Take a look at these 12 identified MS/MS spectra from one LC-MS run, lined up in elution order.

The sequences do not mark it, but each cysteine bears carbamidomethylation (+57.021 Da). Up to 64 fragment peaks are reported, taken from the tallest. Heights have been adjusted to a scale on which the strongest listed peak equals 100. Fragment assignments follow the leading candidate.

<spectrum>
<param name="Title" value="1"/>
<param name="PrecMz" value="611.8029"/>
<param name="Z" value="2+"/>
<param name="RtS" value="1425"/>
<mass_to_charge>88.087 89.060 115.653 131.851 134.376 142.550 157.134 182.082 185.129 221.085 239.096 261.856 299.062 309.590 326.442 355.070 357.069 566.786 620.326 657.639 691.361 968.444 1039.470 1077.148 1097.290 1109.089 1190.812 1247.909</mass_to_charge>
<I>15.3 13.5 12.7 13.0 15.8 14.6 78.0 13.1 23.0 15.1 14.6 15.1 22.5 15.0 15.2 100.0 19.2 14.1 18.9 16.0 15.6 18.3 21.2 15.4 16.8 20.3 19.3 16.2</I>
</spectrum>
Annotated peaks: {"a2": 157.134, "b2": 185.129, "y6": 620.326, "y7": 691.361}
Proposed sequence: AIAEM(+15.99)AGSESIK
Chance of being right: 90%
Protein: Sll1837 protein (sll1837, P73107) | Position in protein: 90-101

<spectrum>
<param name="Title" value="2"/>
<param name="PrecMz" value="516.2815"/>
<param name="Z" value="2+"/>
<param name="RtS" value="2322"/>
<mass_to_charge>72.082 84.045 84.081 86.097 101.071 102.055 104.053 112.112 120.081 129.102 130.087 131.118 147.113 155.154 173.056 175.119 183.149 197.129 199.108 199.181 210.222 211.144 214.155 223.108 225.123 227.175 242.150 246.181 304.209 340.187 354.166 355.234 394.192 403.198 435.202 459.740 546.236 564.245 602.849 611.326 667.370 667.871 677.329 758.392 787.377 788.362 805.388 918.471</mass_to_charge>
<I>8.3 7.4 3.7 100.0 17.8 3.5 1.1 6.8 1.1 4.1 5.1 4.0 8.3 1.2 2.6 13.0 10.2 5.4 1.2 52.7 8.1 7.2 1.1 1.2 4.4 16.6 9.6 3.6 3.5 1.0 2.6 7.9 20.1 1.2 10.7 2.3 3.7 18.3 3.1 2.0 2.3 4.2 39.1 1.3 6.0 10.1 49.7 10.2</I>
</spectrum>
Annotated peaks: {"immonium E-H2O": 84.045, "immonium L/I": 86.097, "immonium Q": 101.071, "immonium E": 102.055, "immonium M": 104.053, "y1": 175.119, "a2": 199.181, "internal LQ-CO": 214.155, "b2": 227.175, "internal LQ": 242.150, "b3": 355.234, "y6-H2O++": 394.192, "y6++": 403.198, "y3": 435.202, "y7++": 459.740, "y4-H2O": 546.236, "y4": 564.245, "y5": 677.329, "y6-H2O": 787.377, "y6-NH3": 788.362, "y6": 805.388, "y7": 918.471}
Proposed sequence: ILQLEMER
Chance of being right: 99%
Protein: Chaperone protein ClpB 2 (clpB2, P74361) | Position in protein: 421-428

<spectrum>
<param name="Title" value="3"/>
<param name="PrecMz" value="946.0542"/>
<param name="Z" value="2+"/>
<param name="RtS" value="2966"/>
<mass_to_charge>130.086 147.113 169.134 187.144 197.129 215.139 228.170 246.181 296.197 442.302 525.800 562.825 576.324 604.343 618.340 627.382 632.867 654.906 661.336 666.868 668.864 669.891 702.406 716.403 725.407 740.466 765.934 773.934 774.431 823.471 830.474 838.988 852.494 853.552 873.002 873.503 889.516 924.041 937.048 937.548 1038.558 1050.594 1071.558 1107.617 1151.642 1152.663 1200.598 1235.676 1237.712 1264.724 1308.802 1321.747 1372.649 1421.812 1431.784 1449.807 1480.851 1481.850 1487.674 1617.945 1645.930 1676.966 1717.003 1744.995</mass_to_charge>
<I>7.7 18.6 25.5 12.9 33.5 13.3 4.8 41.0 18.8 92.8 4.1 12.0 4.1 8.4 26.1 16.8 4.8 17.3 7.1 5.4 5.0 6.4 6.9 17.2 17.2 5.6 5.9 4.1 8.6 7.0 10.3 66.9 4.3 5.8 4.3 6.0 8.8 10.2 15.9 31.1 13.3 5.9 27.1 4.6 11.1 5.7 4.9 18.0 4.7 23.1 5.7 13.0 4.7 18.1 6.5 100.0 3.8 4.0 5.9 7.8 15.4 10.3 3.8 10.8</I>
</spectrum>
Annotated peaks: {"y1-NH3": 130.086, "y1": 147.113, "a2": 187.144, "b2-H2O": 197.129, "b2": 215.139, "y2-H2O": 228.170, "y2": 246.181, "internal PVV": 296.197, "y4": 442.302, "b11++": 576.324, "y6": 627.382, "b12++": 632.867, "y12++": 654.906, "b14-H2O++": 716.403, "b14++": 725.407, "y7": 740.466, "b15++": 773.934, "b16++": 823.471, "y16-NH3++": 830.474, "y16++": 838.988, "b8": 852.494, "y8": 853.552, "b17++": 873.002, "b17++ 13C": 873.503, "y17++": 889.516, "p-H2O++": 937.048, "p-NH3++": 937.548, "b10": 1038.558, "b11": 1151.642, "b12": 1264.724, "y12": 1308.802, "b13": 1321.747, "a14": 1421.812, "b14-H2O": 1431.784, "b14": 1449.807, "y14": 1480.851, "y14 13C": 1481.850, "b16": 1645.930, "y16": 1676.966, "a17": 1717.003, "b17": 1744.995}
Proposed sequence: LTPVGDRLGELLGQPVVK
Chance of being right: 99%
Protein: Phosphoglycerate kinase (pgk, P74421) | Position in protein: 77-94

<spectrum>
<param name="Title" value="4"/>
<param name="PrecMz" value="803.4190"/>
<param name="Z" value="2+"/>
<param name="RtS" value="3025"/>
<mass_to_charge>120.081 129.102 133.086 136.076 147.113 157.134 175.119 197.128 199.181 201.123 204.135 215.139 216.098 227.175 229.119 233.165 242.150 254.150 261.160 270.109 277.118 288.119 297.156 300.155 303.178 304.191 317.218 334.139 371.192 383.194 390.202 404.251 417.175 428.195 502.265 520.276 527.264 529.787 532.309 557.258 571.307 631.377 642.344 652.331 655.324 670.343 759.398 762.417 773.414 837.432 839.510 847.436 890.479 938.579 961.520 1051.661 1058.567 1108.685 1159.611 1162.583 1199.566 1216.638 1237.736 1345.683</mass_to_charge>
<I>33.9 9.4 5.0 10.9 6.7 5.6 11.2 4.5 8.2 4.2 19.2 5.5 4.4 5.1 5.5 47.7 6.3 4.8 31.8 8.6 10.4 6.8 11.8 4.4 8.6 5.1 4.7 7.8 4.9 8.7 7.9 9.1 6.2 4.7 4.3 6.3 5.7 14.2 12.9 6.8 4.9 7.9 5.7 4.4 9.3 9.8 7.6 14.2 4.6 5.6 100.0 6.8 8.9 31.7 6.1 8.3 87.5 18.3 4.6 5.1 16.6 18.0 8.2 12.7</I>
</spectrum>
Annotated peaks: {"immonium F": 120.081, "y1-H2O": 129.102, "y1": 147.113, "internal SI": 201.123, "y2": 204.135, "internal QS": 216.098, "a2": 233.165, "b2": 261.160, "internal EGT-H2O": 270.109, "internal FE": 277.118, "internal EGT": 288.119, "internal PAQ": 297.156, "y3": 317.218, "internal FEG": 334.139, "b3": 390.202, "y4": 404.251, "internal PAQM": 428.195, "internal PAQMV": 527.264, "y10++": 529.787, "y5": 532.309, "y11-H2O++": 571.307, "y6": 631.377, "internal PAQMVQ": 655.324, "y7": 762.417, "y8": 890.479, "y9": 961.520, "y10": 1058.567, "y11": 1159.611, "y12": 1216.638, "y13": 1345.683}
Proposed sequence: LFEGTPAQMVQSIGK
Chance of being right: 99%
Protein: Hydroxyacylglutathione hydrolase (gloB, P72933) | Position in protein: 147-161

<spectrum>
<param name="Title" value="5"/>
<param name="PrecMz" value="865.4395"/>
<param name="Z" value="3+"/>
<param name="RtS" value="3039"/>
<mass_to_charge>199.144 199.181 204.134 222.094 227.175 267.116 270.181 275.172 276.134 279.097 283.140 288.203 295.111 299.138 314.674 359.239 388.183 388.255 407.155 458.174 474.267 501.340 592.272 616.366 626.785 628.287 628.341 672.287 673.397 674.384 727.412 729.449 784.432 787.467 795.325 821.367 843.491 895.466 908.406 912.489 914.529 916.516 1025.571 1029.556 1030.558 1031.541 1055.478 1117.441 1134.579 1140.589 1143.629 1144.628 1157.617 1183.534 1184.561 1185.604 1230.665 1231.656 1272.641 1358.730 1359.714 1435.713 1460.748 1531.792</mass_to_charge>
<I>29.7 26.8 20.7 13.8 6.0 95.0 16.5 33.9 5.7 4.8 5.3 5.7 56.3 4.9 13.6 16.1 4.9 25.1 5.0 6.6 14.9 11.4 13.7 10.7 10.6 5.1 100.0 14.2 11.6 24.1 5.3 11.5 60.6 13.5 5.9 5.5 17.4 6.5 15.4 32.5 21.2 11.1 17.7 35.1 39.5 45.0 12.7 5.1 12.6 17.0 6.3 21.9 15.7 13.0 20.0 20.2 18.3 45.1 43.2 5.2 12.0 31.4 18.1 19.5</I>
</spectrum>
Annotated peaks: {"a2": 199.181, "b2": 227.175, "y2": 288.203, "y6++": 314.674, "y6": 628.341, "y7": 727.412, "y8": 784.432, "y9-NH3": 895.466, "y9": 912.489, "y10": 1025.571, "b11": 1134.579, "y22++": 1184.561, "y11": 1185.604}
Proposed sequence: LLPADSEHSAIFQCLQGVPEGGLR
Chance of being right: 90%
Protein: 1-deoxy-D-xylulose 5-phosphate reductoisomerase (dxr, Q55663) | Position in protein: 148-171
Likely co-fragmented peptide: MYYDQDANLDLLAGK, charge 2, m/z 865.41; its peaks: y2 204.134, y3 275.172, b2 295.111, y4 388.255, b3 458.174, y5 501.340, y6 616.366, y7 729.449, y8 843.491, y9 914.529, y10 1029.556, y11 1157.617, y12 1272.641, y13 1435.713

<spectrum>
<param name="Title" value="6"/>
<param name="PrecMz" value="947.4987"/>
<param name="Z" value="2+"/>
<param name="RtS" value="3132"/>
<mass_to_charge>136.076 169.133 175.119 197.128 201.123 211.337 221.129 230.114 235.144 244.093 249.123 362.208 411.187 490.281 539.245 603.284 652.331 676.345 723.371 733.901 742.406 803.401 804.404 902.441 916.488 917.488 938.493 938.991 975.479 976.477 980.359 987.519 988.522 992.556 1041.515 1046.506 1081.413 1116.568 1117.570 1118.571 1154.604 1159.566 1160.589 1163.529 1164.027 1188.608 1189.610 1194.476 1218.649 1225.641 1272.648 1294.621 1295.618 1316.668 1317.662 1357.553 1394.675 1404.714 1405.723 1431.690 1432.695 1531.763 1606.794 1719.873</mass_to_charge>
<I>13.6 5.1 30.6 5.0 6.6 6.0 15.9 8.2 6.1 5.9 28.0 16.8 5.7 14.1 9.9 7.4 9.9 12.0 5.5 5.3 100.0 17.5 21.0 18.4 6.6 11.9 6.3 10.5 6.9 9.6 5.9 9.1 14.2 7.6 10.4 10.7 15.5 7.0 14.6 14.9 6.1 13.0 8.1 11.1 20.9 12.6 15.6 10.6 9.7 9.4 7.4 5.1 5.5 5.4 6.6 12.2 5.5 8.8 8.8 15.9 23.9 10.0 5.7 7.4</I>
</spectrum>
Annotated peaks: {"y1": 175.119, "a2": 197.128, "b4": 411.187, "y4": 490.281, "b5": 539.245, "b6": 652.331, "y6": 676.345, "b7": 723.371, "y13-NH3++": 733.901, "y13++": 742.406, "y8": 902.441, "p-H2O++": 938.493, "p-NH3++": 938.991, "b9": 992.556, "y9-NH3": 1041.515, "y10-NH3": 1154.604, "b11": 1218.649, "y11-NH3": 1225.641, "b13": 1404.714, "b13 13C": 1405.723, "b15": 1606.794, "b16": 1719.873}
Proposed sequence: (-17.03)-QLADQLAIRPEGEAMLR
Chance of being right: 99%
Protein: histidine kinase (sll0043, Q55443) | Position in protein: 819-835

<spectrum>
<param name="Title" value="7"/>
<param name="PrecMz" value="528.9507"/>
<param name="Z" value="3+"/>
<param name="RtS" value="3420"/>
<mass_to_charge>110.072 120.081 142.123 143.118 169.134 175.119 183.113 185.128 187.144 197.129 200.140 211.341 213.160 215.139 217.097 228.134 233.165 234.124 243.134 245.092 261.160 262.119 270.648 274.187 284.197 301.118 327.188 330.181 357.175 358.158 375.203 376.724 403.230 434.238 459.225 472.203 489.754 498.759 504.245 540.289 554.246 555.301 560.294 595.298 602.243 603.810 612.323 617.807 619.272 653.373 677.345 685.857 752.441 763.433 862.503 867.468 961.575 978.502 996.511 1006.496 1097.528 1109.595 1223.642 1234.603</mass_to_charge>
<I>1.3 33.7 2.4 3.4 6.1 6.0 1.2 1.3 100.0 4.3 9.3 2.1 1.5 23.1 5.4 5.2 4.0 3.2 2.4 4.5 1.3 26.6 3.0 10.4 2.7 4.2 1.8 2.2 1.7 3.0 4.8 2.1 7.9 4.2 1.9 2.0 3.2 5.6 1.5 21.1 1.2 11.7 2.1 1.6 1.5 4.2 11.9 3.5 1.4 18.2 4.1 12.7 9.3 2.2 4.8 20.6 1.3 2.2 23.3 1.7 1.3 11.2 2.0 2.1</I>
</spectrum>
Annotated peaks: {"immonium H": 110.072, "immonium F": 120.081, "y1": 175.119, "a2": 187.144, "b2-H2O": 197.129, "internal NL-CO": 200.140, "internal VL": 213.160, "b2": 215.139, "internal NL": 228.134, "internal LF-CO": 233.165, "internal FN-CO": 234.124, "internal LE": 243.134, "internal LF": 261.160, "internal FN": 262.119, "y4++": 270.648, "y2": 274.187, "y5++": 327.188, "internal NLE": 357.175, "internal LED": 358.158, "internal LFN": 375.203, "y6++": 376.724, "y3": 403.230, "y7++": 434.238, "b4-NH3": 459.225, "internal NLED": 472.203, "y8-H2O++": 489.754, "y8++": 498.759, "internal FNLE": 504.245, "y4": 540.289, "y9++": 555.301, "y10-NH3++": 603.810, "y10++": 612.323, "y5": 653.373, "y11-NH3++": 677.345, "y11++": 685.857, "y6": 752.441, "y7": 867.468, "y8-H2O": 978.502, "y8": 996.511, "y9": 1109.595, "y10": 1223.642}
Proposed sequence: TLFNLEDVLHEVR
Chance of being right: 99%
Protein: 4-hydroxy-3-methylbut-2-en-1-yl diphosphate synthase (ferredoxin) (ispG, P73672) | Position in protein: 318-330

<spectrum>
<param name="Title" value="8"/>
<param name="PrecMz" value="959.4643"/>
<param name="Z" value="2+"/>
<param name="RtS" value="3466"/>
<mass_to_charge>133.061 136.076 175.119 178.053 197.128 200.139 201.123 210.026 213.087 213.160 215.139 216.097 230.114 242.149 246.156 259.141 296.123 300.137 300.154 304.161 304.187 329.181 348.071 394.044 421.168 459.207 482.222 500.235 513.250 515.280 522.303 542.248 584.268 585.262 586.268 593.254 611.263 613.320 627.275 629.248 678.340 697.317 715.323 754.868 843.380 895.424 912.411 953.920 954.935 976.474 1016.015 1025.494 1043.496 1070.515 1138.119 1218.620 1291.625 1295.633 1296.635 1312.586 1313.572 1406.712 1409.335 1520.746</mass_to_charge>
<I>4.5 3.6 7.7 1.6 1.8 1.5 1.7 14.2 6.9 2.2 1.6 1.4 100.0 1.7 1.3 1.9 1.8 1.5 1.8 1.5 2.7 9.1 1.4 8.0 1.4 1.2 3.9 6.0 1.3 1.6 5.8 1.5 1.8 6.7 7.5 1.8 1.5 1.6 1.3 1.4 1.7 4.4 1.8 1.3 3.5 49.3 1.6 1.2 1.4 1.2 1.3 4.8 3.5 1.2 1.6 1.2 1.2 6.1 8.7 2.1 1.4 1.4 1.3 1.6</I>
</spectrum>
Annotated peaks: {"y1": 133.061, "b2-H2O": 197.128, "internal SL": 201.123, "y2-NH3": 213.087, "b2": 215.139, "internal QS": 216.097, "y2": 230.114, "internal IQ": 242.149, "y3": 329.181, "b4": 459.207, "b7-H2O": 697.317, "b7": 715.323, "b8": 843.380, "b9-H2O": 912.411, "b10-H2O": 1025.494, "b10": 1043.496}
Proposed sequence: TIDEQGAQSLMSSIQVPN
Chance of being right: 90%
Protein: Sll1268 protein (sll1268, P73549) | Position in protein: 500-517

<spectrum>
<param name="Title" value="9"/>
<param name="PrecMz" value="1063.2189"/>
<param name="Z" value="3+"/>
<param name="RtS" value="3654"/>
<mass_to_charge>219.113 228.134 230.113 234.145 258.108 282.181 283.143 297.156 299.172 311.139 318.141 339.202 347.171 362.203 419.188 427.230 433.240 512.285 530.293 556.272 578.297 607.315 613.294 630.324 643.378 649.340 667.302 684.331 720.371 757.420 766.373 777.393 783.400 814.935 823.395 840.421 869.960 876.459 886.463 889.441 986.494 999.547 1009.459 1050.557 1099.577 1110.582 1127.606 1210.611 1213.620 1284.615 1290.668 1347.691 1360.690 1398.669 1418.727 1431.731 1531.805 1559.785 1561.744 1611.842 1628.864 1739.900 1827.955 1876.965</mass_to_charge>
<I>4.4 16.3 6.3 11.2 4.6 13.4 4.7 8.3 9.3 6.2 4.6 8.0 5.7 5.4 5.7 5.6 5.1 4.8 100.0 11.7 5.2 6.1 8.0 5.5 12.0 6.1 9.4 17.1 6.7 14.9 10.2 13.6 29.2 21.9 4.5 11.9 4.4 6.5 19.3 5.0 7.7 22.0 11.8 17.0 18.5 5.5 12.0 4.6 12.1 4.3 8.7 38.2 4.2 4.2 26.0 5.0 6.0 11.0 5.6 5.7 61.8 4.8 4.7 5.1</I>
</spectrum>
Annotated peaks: {"internal FA": 219.113, "b2": 228.134, "internal QE-CO": 230.113, "y2": 234.145, "internal QE": 258.108, "internal PIA": 282.181, "internal YF-CO": 283.143, "internal AQP": 297.156, "b3": 299.172, "internal YF": 311.139, "internal QPI": 339.202, "internal FAQ": 347.171, "y3": 362.203, "b4": 427.230, "y4": 433.240, "y5-H2O": 512.285, "y5": 530.293, "b5": 556.272, "b6": 613.294, "internal PIAGYQ": 630.324, "y6": 643.378, "b7-NH3": 667.302, "b7": 684.331, "internal PIYFAQ": 720.371, "y7": 757.420, "b8-NH3": 766.373, "b8": 783.400, "y15++": 814.935, "b9-NH3": 823.395, "b9": 840.421, "y16-H2O++": 869.960, "y8": 886.463, "y9": 999.547, "b11": 1050.557, "y10-NH3": 1110.582, "y10": 1127.606, "b12": 1213.620, "y11": 1290.668, "y12": 1347.691, "b13": 1360.690, "y13": 1418.727, "b14": 1431.731, "y14": 1531.805, "b15": 1559.785, "y15-NH3": 1611.842, "y15": 1628.864, "y16-NH3": 1739.900, "y17": 1827.955}
Proposed sequence: NIAQEGAVGPIYFAQPIAGYQLENLPAQSK
Chance of being right: 99%
Protein: NAD(P)H-quinone oxidoreductase subunit N (ndhN, P74069) | Position in protein: 78-107

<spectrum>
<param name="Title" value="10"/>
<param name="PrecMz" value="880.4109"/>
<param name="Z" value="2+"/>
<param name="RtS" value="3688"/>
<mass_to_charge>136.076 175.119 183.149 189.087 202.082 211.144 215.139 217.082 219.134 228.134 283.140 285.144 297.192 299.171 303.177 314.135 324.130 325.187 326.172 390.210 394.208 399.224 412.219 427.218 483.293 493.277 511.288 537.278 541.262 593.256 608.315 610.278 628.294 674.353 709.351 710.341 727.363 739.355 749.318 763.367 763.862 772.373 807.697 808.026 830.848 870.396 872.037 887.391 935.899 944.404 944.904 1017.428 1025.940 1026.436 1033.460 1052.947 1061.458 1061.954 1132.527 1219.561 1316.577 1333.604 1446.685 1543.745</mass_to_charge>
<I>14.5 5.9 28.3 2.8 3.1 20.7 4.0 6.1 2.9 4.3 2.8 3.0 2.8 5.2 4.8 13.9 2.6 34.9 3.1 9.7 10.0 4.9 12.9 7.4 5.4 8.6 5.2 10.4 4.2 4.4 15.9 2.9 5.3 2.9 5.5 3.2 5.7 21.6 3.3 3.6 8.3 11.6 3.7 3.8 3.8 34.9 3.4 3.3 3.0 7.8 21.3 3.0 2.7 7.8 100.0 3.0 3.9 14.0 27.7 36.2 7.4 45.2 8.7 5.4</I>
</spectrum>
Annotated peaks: {"immonium Y": 136.076, "y1": 175.119, "internal PL-CO": 183.149, "a2": 189.087, "internal NS": 202.082, "internal PL": 211.144, "b2": 217.082, "internal LN": 228.134, "y3": 303.177, "b3": 314.135, "internal PLN": 325.187, "internal DPL": 326.172, "y4": 390.210, "a4": 399.224, "internal PLNS": 412.219, "b4": 427.218, "internal PLNSV": 511.288, "y5": 537.278, "b5": 541.262, "y6": 608.315, "y11++": 610.278, "b6": 628.294, "internal PLNSVY": 674.353, "b7-H2O": 709.351, "b7-NH3": 710.341, "b7": 727.363, "y7": 739.355, "y14-H2O++": 763.367, "y14-NH3++": 763.862, "y14++": 772.373, "y8": 870.396, "y9": 1033.460, "y10": 1132.527, "y11": 1219.561, "y12-NH3": 1316.577, "y12": 1333.604, "y13": 1446.685, "y14": 1543.745}
Proposed sequence: TDPLNSVYMMAFSGAR
Chance of being right: 99%
Protein: DNA-directed RNA polymerase subunit beta' (rpoC2, P73334) | Position in protein: 116-131

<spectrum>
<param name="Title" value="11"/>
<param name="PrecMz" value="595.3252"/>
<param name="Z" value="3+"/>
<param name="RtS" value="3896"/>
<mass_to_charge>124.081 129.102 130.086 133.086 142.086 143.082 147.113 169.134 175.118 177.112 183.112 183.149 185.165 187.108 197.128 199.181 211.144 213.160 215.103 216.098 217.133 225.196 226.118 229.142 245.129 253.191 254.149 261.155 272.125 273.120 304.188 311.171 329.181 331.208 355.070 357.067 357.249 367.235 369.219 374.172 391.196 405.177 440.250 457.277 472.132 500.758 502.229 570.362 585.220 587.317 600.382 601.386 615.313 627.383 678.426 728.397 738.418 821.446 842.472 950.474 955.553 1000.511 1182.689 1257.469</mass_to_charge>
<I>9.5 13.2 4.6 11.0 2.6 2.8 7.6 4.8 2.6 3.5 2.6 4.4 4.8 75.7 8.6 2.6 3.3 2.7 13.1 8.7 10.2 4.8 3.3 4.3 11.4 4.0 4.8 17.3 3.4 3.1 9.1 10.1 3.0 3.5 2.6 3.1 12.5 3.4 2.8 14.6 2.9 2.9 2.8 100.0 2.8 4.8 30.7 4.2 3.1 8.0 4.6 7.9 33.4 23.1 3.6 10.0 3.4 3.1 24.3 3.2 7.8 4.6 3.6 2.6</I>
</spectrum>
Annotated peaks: {"y1-H2O": 129.102, "y1-NH3": 130.086, "y1": 147.113, "internal VP-CO": 169.134, "internal IP-CO": 183.149, "a2": 187.108, "internal VP": 197.128, "internal IP": 211.144, "b2": 215.103, "internal SQ": 216.098, "internal PF-CO": 217.133, "y4++": 229.142, "internal PF": 245.129, "y2": 261.155, "internal SQG": 273.120, "internal PVN": 311.171, "internal LSQ": 329.181, "internal GIPV": 367.235, "internal PFE": 374.172, "internal FEQ": 405.177, "y4-NH3": 440.250, "y4": 457.277, "internal PFEQ": 502.229, "y5": 570.362, "internal PFEQL": 615.313, "y6": 627.383, "y13-NH3++": 728.397, "y7-NH3": 738.418, "y8": 842.472, "y9": 955.553}
Proposed sequence: DVPFEQLLSQGIPVNK
Chance of being right: 99%
Protein: Sll1049 protein (sll1049, P72653) | Position in protein: 520-535

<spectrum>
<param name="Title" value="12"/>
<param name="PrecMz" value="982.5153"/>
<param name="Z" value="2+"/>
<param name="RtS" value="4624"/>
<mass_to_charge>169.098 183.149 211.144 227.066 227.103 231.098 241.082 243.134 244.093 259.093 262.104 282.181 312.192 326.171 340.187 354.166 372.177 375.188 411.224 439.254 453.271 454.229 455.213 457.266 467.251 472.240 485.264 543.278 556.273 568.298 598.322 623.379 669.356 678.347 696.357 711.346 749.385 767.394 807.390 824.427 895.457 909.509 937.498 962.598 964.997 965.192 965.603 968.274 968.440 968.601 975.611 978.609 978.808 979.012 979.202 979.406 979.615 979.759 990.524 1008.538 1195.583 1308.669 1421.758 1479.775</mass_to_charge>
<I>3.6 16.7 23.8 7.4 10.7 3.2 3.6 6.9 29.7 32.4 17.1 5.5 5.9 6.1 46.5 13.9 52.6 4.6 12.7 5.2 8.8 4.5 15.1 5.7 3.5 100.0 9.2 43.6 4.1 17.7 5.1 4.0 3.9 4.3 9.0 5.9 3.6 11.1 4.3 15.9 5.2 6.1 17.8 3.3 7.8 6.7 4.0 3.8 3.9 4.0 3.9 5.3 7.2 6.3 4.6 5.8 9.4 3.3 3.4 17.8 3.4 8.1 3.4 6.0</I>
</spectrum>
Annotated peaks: {"internal AP": 169.098, "internal IP-CO": 183.149, "internal IP": 211.144, "internal PE": 227.103, "a2": 231.098, "b2-H2O": 241.082, "internal EL": 243.134, "y2-H2O": 244.093, "b2": 259.093, "y2": 262.104, "internal IAP": 282.181, "internal IPE": 340.187, "b3-H2O": 354.166, "b3": 372.177, "y3": 375.188, "internal APLE": 411.224, "internal ELIP": 453.271, "y4-H2O": 454.229, "y4-NH3": 455.213, "a4": 457.266, "b4-H2O": 467.251, "y4": 472.240, "b4": 485.264, "y5": 543.278, "internal PEILD": 568.298, "y7-NH3": 696.357, "y8-NH3": 767.394, "y9-NH3": 895.457, "b12": 1308.669, "b13": 1421.758, "y14": 1479.775}
Proposed sequence: EELIPEILDQAGIAPLEN
Chance of being right: 99%
Protein: Methylenetetrahydrofolate reductase (slr2141, P73677) | Position in protein: 323-340

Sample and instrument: The sample derives from Synechocystis sp. PCC 6803 substr. GT-I. The sample: strain: PCC 6803 substrain GT-I; material: cells; medium: BG-11; setting: turbidostat photobioreactor, artificial day-night light regime, 7% CO2. Digestion: trypsin. MS/MS on Q Exactive HF, fragmentation by HCD.